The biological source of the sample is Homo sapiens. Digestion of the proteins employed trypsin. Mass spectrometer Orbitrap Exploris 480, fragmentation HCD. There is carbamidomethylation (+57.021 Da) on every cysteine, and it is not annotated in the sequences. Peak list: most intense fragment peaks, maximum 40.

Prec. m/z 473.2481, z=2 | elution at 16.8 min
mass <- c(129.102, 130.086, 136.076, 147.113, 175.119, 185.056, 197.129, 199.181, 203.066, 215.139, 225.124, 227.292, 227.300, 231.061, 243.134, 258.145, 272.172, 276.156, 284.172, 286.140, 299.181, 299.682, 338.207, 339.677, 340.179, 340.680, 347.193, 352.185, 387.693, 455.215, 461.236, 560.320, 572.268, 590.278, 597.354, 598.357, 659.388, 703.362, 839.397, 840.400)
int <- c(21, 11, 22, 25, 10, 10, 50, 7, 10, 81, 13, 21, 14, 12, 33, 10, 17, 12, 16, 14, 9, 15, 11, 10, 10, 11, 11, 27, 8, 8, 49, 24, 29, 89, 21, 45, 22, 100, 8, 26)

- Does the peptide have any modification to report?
  No reportable modification.

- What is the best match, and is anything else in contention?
  1) ELLENAEK: 98%

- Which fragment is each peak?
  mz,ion
129.102,y1-H2O
130.086,y1-NH3
147.113,y1
215.139,a2
225.124,b2-H2O
243.134,b2
258.145,y2-H2O
276.156,y2
338.207,b3-H2O
347.193,y3
352.185,y6 2+
461.236,y4
572.268,y5-H2O
590.278,y5
703.362,y6

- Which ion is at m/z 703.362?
  Ion: y6. m/z: 703.362. Corresponds to the last 6 residues (LENAEK), charge 1+.